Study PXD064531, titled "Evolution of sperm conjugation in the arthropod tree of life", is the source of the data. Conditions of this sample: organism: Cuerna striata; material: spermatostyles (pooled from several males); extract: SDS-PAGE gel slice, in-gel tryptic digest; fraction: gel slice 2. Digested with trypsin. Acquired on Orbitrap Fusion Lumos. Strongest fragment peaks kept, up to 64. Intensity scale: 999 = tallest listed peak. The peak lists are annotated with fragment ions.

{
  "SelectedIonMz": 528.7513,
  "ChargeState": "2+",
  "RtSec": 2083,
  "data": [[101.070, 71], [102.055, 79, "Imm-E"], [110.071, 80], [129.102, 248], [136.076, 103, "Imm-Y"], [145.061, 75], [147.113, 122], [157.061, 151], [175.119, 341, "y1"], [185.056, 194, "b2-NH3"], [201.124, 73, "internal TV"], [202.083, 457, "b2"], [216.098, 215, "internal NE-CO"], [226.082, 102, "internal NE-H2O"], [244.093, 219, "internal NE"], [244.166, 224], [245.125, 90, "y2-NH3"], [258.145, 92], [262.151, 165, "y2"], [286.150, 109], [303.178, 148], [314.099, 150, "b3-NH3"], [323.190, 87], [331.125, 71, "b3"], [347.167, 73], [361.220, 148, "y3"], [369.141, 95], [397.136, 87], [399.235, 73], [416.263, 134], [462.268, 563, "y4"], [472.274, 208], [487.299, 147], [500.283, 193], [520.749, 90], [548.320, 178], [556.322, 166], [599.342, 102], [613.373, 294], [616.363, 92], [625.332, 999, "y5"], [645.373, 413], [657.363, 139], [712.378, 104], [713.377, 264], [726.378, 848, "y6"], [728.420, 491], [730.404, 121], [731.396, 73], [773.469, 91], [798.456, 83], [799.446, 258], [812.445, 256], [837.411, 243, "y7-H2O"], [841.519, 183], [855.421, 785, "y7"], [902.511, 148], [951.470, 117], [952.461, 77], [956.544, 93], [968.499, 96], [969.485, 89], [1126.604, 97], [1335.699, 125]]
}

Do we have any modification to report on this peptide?
No, none.

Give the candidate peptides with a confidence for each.
#1 SNETYTVSR (confident, 99%)
Likely interfering peptide: SGSQVSHEKPPLYR [z=3] - 145.061 b2 | 548.320 y4 | 645.373 y5 | 773.469 y6 | 902.511 y7 | 1126.604 y9